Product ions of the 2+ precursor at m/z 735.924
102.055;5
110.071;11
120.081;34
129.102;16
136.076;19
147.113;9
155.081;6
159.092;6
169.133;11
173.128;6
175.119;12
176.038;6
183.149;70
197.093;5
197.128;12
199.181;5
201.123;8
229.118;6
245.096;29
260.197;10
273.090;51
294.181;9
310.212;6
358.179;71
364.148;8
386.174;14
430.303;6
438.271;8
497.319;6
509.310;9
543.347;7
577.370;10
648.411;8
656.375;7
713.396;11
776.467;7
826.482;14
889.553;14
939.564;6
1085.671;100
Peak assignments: y1 +K = 147.113 | y2 +L = 260.197 | y4 +GI = 430.303 | y5 +F = 577.370 | y6 +A = 648.411 | y7 +Q = 776.467 | y8 +I = 889.553 | y10 +PV = 1085.671 | b1 +[Formyl]-M[Oxidation] = 176.038 | b2 +P = 273.090 | b3 +I = 386.174 | y1-H2O = 129.102 | a2 = 245.096 | a3 = 358.179 | internal PV-CO = 169.133 | internal PV = 197.128 | internal IPV = 310.212 | internal PVIQ = 438.271 | internal PVIQA = 509.310 | internal PVIQAF = 656.375 | immonium F = 120.081
Putative IDs:
#1 [Formyl]-M[Oxidation]PIPVIQAFGILK (confidence 0.80)
#2 [Formyl]-MP[Oxidation]IPVIQAFGILK (confidence 0.05)
From protein: Fumarate hydratase, mitochondrial (Fh, P97807)
Residues: 85-97
Taxon: Mus musculus

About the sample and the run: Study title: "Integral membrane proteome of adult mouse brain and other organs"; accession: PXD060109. This one is from Mus musculus. Sample details: genotype: wild type; material: skeletal muscle; extract: integral membrane fraction (carbonate-extracted); time: adult. For digestion, trypsin was used.